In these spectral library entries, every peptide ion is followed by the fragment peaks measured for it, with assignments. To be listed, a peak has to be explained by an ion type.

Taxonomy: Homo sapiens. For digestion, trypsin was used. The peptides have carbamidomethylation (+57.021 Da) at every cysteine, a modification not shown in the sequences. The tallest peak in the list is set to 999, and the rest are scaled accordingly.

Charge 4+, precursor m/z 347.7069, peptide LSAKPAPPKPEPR
141.101 41 internal PA-CO
158.092 44 y1-NH3+
169.097 62 internal PA
173.128 20 a2+
175.118 226 y1+
199.106 23 internal PE-CO
200.139 39 internal AK
201.122 35 b2+
226.154 149 internal KP
227.103 17 internal PE
249.636 58 y4++
255.144 49 y2-NH3+
272.170 614 y2+
323.206 187 internal PPK
362.209 31 y6++
394.244 24 internal KPAP
446.256 15 y8++
498.265 779 y4+
549.300 96 internal PPKPE
626.361 77 y5+
723.413 223 y6+
820.463 999 y7+
988.552 89 y9+
1274.720 33 y12+
Reliability: confident

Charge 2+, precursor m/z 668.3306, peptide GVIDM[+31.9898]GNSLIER
157.097 76 b2+
158.092 30 y1-NH3+
175.118 217 y1+
304.160 104 y2+
336.085 16 internal DM[+31.9898]G
417.244 76 y3+
428.249 332 internal NSLI
530.329 28 y4+
617.362 92 y5+
731.399 40 y6+
788.428 374 y7+
951.457 353 y8+
1049.451 33 y9-NH3+
1066.479 999 y9+
1179.562 203 y10+
Reliability: fairly confident